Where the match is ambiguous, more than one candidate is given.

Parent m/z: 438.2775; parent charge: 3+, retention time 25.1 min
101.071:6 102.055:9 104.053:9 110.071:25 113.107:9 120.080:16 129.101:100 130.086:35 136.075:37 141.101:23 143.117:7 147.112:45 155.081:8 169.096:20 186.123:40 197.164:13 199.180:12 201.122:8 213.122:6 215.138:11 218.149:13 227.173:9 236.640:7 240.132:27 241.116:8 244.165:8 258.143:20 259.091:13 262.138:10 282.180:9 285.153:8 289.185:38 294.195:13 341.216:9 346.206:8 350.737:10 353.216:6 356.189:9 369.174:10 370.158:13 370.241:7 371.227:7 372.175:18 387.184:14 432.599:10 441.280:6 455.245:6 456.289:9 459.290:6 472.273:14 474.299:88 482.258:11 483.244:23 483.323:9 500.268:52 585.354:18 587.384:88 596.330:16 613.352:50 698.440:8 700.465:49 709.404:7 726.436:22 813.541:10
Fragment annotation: 129.101 (y1-H2O+); 474.299 (y4+); 587.384 (y5+); 500.268 (b4+); 613.352 (b5+); 700.465 (y6+); 147.112 (y1+); 289.185 (y3+); 130.086 (y1-NH3+); 240.132 (b2-H2O+); 483.244 (b4-NH3+); 726.436 (b6+); 258.143 (b2+); 585.354 (a5+); 372.175 (int EEI); 596.330 (b5-NH3+); 472.273 (a4+); 387.184 (b3+); 370.158 (b3-NH3+); 259.091 (int EE); 294.195 (y5++); 218.149 (y2+); 199.180 (int IL-CO); 482.258 (b4-H2O+); 369.174 (b3-H2O+); 432.599 (precursor-NH3+++); 350.737 (y6++); 483.323 (int LIK(+57.02)A); 456.289 (y4-H2O+); 102.055 (imm(E)); 227.173 (int IL); 241.116 (b2-NH3+); 201.122 (y2-NH3+); 698.440 (a6+); 370.241 (int IK(+57.02)A); 709.404 (b6-NH3+); 441.280 (int IK(+57.02)AA)
Match: KEEILLIK(+57.02)AAK
Conf.: 0.75
Observed mass: 1311.811 Da

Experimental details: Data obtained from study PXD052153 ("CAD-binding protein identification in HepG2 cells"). The material is from Homo sapiens. Anti-FLAG M2 agarose pull-down of FLAG-CAD from HepG2 cells, washed in ammonium bicarbonate, on-bead DTT/IAA reduction-alkylation and trypsin digestion, C18 cleanup; LC-MS/MS on Q Exactive. Conditions of this sample: strain: HepG2; material: cell lysate; genotype: stable expression of FLAG-tagged CAD; treatment: pull-down with bait FLAG-CAD; extract: anti-FLAG M2 affinity purification, on-bead tryptic digest. The digestion used trypsin. Data were collected with HCD fragmentation on Q Exactive.